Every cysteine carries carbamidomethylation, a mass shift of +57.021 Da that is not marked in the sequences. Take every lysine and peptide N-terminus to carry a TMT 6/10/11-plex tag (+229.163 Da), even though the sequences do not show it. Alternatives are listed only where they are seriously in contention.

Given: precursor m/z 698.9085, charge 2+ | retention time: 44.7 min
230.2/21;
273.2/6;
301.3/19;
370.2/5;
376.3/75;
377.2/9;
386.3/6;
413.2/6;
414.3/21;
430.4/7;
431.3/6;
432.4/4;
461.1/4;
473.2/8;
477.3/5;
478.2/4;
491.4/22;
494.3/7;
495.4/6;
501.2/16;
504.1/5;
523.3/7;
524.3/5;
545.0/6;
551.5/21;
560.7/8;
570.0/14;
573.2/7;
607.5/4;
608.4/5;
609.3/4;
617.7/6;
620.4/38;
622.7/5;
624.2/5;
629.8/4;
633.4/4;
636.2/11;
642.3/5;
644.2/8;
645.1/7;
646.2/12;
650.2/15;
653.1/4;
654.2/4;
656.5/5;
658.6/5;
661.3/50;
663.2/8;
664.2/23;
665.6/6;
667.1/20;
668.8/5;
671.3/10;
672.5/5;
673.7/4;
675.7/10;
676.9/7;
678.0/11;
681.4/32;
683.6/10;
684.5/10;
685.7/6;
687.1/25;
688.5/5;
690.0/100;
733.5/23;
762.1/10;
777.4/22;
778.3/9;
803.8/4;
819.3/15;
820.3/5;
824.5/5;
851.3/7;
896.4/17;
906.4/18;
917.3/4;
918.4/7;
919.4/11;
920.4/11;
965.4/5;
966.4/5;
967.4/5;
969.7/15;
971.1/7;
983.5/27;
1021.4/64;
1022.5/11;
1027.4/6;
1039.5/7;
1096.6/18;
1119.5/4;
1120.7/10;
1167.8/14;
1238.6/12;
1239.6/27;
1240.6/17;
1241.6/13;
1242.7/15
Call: ALSYLEDK
Chance of being right: 0.99
Chemical formula: C58[13C]8H107N11[15N]2O19; Calculated monoisotopic mass: 1395.8015 Da; Cleavages seen: 7 of 7; Source protein: Tyrosine-protein kinase JAK1 (JAK1, P23458); Residues: 701-708; Organism: Homo sapiens; Neutral mass: 1395.802 Da
Peak labels:
mz,ion
273.2,a1
301.3,b1
376.3,y1
377.2,y1 isotope
386.3,a2
414.3,b2
491.4,y2
501.2,b3
620.4,y3
664.2,b4
690.0,precursor-H2O++
733.5,y4
777.4,b5
778.3,b5 isotope
896.4,y5
906.4,b6
966.4,y6-NH3
983.5,y6
1021.4,b7
1022.5,b7 isotope
1096.6,y7

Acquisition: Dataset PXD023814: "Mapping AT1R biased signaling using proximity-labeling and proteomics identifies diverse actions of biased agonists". The sample derives from Homo sapiens. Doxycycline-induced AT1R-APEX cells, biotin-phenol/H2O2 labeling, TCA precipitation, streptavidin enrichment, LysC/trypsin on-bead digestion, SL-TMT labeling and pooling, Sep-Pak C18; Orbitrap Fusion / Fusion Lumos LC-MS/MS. Experimental condition: material: cells (streptavidin-enriched proximity-labeled proteins); genotype: doxycycline-inducible AT1R-APEX overexpression; extract: biotin-streptavidin enrichment; method: TMT multiplexed labeling, Orbitrap. Cleavage enzyme: trypsin. Precursor fragmentation: CID. Fragment tolerance: 0.5 m/z.